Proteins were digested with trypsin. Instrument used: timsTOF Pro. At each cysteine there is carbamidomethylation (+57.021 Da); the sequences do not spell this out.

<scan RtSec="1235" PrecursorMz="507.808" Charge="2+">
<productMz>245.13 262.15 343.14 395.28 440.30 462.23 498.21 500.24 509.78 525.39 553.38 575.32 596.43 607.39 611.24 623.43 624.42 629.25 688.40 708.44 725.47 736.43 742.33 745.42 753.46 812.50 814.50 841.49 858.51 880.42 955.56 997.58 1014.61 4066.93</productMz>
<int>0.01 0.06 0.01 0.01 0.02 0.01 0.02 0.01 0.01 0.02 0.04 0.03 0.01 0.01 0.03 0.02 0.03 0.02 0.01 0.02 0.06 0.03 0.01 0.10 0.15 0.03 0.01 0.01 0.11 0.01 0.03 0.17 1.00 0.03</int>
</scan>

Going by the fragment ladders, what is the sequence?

The 2+ precursor ion, m/z 507.808, has neutral mass 1013.601 Da.

y series from the C-terminal end, starting value H2O + H+ (19.018):
y2 262.15: +243.13 = a mass that would fit D + K, or R + S
y4 462.23: +200.08 = a mass that would fit A + E
y5 575.32: +113.09 = L/I
y6 688.40: +113.08 = L/I
y7 745.42: +57.02 = G
y8 858.51: +113.09 = L/I
Interval from the last y ion to the full peptide (MH+): 156.10 = R

In the b series, reading runs from the N-terminus and begins at a proton (1.007):
b ion 440.30: +439.29 = a gap, left open
b ion 553.38: +113.08 = L/I
b ion 624.42: +71.04 = A
b ion 753.46: +129.04 = E
From: last b ion; to: whole peptide (MH+ - H2O); difference: 243.14 = a mass that would fit D + K, or R + S

Partial sequence: RLGLLAE{243.13}. L stands for leucine or isoleucine, which have the same mass.

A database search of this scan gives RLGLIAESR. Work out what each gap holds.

Gap 243.13 -> SR (243.133)
Total: 1013.598 Da calculated, 1013.601 Da from the precursor.

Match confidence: very high
Peak identities: y2 = 262.15; y4 = 462.23; y5 = 575.32; y6 = 688.40; y7 = 745.42; y8 = 858.51; b4 = 440.30; b5 = 553.38; b6 = 624.42; b7 = 753.46; y2-NH3 = 245.13; b6-NH3 = 607.39; b7-NH3 = 736.43; a5 = 525.39; a7 = 725.47; prec = 1014.61